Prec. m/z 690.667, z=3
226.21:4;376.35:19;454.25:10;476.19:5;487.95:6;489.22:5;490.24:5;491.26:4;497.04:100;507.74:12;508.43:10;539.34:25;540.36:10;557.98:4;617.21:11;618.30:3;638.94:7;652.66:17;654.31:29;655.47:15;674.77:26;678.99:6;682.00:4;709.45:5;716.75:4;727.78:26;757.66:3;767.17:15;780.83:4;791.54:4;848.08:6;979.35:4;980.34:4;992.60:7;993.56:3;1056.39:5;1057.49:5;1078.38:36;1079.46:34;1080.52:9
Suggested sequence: [+229.1629]-GPGPGGPGGAGVARGGAGGGPSGD + a sodium ion in place of a proton (+21.982 Da) (site open) (very weak, 35%)
Interpreted peaks:
226.21:4 = ?;376.35:19 = ?;454.25:10 = y(5);476.19:5 = ?;487.95:6 = ?;489.22:5 = ?;490.24:5 = ?;491.26:4 = ?;497.04:100 = ?;507.74:12 = ?;508.43:10 = ?;539.34:25 = ?;540.36:10 = ?;557.98:4 = ?;617.21:11 = ?;618.30:3 = ?;638.94:7 = ?;652.66:17 = ?;654.31:29 = ?;655.47:15 = ?;674.77:26 = ?;678.99:6 = b(15)-H2O++;682.00:4 = ?;709.45:5 = ?;716.75:4 = b(16)++;727.78:26 = ?;757.66:3 = ?;767.17:15 = y(20)++;780.83:4 = ?;791.54:4 = ?;848.08:6 = ?;979.35:4 = ?;980.34:4 = ?;992.60:7 = ?;993.56:3 = ?;1056.39:5 = ?;1057.49:5 = ?;1078.38:36 = ?;1079.46:34 = ?;1080.52:9 = ?

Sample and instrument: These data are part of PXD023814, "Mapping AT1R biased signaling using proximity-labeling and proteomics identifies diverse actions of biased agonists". The sample material stems from Homo sapiens. Experimental condition: material: cells (streptavidin-enriched proximity-labeled proteins); genotype: doxycycline-inducible AT1R-APEX overexpression; extract: biotin-streptavidin enrichment; method: TMT multiplexed labeling, Orbitrap. Protein cleavage by trypsin. Fragmentation was carried out by CID. Fragment tolerance: 0.5 m/z.